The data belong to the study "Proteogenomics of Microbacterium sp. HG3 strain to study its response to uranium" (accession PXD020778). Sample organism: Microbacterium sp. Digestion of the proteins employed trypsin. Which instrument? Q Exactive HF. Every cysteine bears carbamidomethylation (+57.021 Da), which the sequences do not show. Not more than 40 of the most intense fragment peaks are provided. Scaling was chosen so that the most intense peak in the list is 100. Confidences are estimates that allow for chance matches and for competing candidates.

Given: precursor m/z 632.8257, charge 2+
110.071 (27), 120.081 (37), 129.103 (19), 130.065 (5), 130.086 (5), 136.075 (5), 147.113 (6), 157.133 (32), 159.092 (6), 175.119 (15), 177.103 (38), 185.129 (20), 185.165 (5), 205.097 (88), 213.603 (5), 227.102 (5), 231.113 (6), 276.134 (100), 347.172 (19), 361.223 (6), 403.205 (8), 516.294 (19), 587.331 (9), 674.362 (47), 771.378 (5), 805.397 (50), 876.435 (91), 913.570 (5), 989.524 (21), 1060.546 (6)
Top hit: GFAIAMSALNGGR
Certainty: 0.99
Alternatives: -
Chemical formula: C54H89N17O16S
Calculated monoisotopic mass: 1263.6394 Da
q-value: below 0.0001
Neutral mass: 1263.637 Da
Order not shown by the fragments: G1-F2, N10-G12
Interpreted peaks:
110.071 27 n/a
120.081 37 imm. F
129.103 19 n/a
130.065 5 n/a
130.086 5 n/a
136.075 5 n/a
147.113 6 n/a
157.133 32 internal AI-CO
159.092 6 n/a
175.119 15 y1
177.103 38 a2
185.129 20 internal AI
185.165 5 n/a
205.097 88 b2
213.603 5 n/a
227.102 5 n/a
231.113 6 n/a
276.134 100 b3
347.172 19 n/a
361.223 6 n/a
403.205 8 y4
516.294 19 y5
587.331 9 y6
674.362 47 y7
771.378 5 n/a
805.397 50 y8
876.435 91 y9
913.570 5 n/a
989.524 21 y10
1060.546 6 y11